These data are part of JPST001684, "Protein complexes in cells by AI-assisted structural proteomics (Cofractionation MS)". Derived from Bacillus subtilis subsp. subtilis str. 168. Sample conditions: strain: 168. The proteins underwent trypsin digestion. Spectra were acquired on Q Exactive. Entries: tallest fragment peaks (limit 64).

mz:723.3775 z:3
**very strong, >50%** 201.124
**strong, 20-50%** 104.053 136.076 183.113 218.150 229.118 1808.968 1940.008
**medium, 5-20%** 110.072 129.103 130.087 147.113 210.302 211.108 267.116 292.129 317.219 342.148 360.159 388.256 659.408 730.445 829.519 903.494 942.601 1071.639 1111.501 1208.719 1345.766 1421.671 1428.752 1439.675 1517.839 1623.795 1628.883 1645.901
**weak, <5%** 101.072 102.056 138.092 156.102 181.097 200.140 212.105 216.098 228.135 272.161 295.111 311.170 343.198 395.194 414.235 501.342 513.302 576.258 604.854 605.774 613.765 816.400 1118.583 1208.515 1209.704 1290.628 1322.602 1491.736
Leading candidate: EVMYQTAHHELVASALAVAK (prob. 99%)
PTMs: none
Precursor error: +0.5 ppm
Cleavages seen: 16 of 19
Source protein: Aryl-phospho-beta-D-glucosidase BglA (bglA, P42973)
Location: 205-224
Labelled peaks: 147.11: y1 +K | 218.15: y2 +A | 317.22: y3 +V | 388.26: y4 +A | 501.34: y5 +L | 659.41: y7 +SA | 730.45: y8 +A | 829.52: y9 +V | 942.60: y10 +L | 1071.64: y11 +E | 604.85: y12 2+ +H | 1345.77: y13 +H | 1517.84: y15 +TA | 1645.90: y16 +Q | 1808.97: y17 +Y | 1940.01: y18 +M | 229.12: b2 +EV | 360.16: b3 +M | 613.77: b10 2+ | 129.10: y1-H2O | 130.09: y1-NH3 | 200.14: y2-H2O | 1628.88: y16-NH3 | 211.11: b2-H2O | 342.15: b3-H2O | 1208.52: b10-H2O | 102.06: a1 | 201.12: a2 | 267.12: internal-MY-CO | 272.16: internal-SAL | 292.13: internal-YQ | 295.11: internal-MY | 343.20: internal-ASAL | 101.07: imm(Q) | 104.05: imm(M) | 110.07: imm(H) | 136.08: imm(Y)